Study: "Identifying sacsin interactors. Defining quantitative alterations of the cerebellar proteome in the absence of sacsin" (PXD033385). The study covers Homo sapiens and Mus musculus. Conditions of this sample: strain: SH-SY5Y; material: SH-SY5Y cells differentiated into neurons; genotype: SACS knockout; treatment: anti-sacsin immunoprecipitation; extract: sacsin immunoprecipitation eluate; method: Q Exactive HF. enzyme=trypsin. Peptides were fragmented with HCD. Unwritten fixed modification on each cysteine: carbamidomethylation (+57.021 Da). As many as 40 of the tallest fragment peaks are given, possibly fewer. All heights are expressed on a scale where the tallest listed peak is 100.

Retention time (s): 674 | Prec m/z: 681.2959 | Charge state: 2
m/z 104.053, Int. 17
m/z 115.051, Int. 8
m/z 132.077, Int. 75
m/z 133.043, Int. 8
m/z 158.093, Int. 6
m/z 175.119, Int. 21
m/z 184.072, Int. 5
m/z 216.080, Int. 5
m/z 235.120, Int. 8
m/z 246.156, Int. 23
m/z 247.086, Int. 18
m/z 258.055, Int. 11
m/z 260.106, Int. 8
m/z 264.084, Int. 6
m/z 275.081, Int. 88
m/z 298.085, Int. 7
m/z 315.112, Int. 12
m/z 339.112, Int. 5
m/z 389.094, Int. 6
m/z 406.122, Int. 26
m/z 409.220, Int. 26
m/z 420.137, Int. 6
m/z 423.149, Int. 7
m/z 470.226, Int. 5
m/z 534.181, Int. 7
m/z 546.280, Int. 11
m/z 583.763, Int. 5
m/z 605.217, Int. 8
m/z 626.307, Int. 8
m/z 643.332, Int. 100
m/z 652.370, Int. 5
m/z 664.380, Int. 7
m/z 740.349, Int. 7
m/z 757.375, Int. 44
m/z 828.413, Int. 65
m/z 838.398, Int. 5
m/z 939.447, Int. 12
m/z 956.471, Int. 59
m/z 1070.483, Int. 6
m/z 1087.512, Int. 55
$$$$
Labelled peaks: y1 175.12; y2 246.16; y3 409.22; y4 546.28; y5 643.33; y6 757.38; y7 828.41; y8 956.47; y9 1087.51; b2 275.08; b3 406.12; b4 534.18; b5 605.22; y1-NH3 158.09; y5-NH3 626.31; y6-NH3 740.35; y8-NH3 939.45; y8-NH3++ 470.23; y9-NH3 1070.48; b2-NH3 258.06; b3-NH3 389.09; a2 247.09; int. PH 235.12; int. MQ 260.11; int. CMQ 420.14; immonium M 104.05; immonium C(cam) 133.04
Matches:
#1 NCMQANPHYAR - 99%
Modified residues: only the fixed ones | Calculated monoisotopic mass: 1360.5765 Da | Explained intensity: 81% | Bonds covered: 9 of 10 | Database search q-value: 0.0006 | Species: Homo sapiens | Observed mass: 1360.577 Da